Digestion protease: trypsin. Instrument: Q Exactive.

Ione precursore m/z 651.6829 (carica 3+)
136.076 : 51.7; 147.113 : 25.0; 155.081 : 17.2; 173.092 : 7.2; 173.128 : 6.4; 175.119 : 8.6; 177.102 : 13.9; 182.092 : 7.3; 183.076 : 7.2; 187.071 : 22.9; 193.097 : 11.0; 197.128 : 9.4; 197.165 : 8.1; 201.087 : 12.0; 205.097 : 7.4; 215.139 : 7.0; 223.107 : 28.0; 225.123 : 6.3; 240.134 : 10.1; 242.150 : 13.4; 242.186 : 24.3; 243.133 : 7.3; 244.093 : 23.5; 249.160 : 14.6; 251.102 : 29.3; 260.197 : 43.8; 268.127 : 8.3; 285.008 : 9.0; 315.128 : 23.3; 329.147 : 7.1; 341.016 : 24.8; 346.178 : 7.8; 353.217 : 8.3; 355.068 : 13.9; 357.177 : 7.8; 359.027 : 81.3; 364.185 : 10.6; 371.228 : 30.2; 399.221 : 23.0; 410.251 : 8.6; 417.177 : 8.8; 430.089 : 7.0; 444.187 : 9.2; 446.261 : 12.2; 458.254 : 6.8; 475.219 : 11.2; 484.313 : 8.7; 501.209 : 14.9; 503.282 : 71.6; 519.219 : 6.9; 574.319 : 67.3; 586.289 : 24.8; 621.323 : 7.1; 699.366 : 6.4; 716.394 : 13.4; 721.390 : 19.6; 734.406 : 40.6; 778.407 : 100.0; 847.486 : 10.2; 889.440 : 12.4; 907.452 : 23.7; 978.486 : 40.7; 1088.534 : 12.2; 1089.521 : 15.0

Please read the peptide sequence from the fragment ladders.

The 3+ precursor at m/z 651.6829 corresponds to a neutral mass of 1952.027 Da.

y series read C-terminus first; origin at water plus a proton (19.018):
y1 147.113: +128.095 = K
y2 260.197: +113.084 = L/I
y(n) 446.261: +186.064 = maybe W, or A + D, or E + G; order not shown
y(n) 503.282: +57.021 = G
y(n) 574.319: +71.037 = A
y(n) 721.390: +147.071 = F
y(n) 778.407: +57.017 = G
y(n) 907.452: +129.045 = E
y(n) 978.486: +71.034 = A
From the final y ion to the whole peptide (MH+): 974.55 = a gap, left open

b ladder, starting at 1.007 for a proton, read from the N-terminus:
b2 242.186: +241.179 = maybe K + L/I; order not shown
b3 371.228: +129.042 = E
b4 484.313: +113.085 = L/I
b6 734.406: +250.093 = maybe C + F, or S + Y; order not shown
b7 847.486: +113.080 = L/I

Across the two ladders, b 847.486 to the complement of y 978.486: 128.07 = Q

The steps fix {241.179}EL{250.093}LQAEGFAG{186.064}LK, where a mass stands for residues that they leave open. Any L could be I.

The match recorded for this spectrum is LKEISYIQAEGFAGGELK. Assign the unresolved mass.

The gap of 241.179 is LK, calculated 241.179.
The gap of 250.093 is SY, calculated 250.095.
The gap of 186.064 is GE, calculated 186.064.
Peptide mass: 1952.025 Da (calculated).

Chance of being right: 0.99
Interpreted peaks: 136.076 Imm-Y, 147.113 y1+, 173.092 int(AE-CO), 177.102 int(GF-CO), 183.076 int(AE-H2O), 187.071 int(EG), 201.087 int(AE), 205.097 int(GF), 215.139 int(EI-CO), 223.107 int(SY-CO), 225.123 int(EI-H2O), 242.150 int(IQ), 242.186 b2+, 243.133 int(EI), 244.093 int(GGE), 251.102 int(SY), 260.197 y2+, 315.128 int(AGGE), 329.147 int(QAE), 346.178 int(ISY-H2O), 353.217 b3-H2O+, 357.177 int(GGEL), 364.185 int(ISY), 371.228 b3+, 446.261 y4+, 484.313 b4+, 503.282 y5+, 574.319 y6+, 716.394 b6-H2O+, 721.390 y7+, 734.406 b6+, 778.407 y8+, 847.486 b7+, 889.440 y9-H2O+, 907.452 y9+, 978.486 y10+, 1088.534 y11-H2O+, 1089.521 y11-NH3+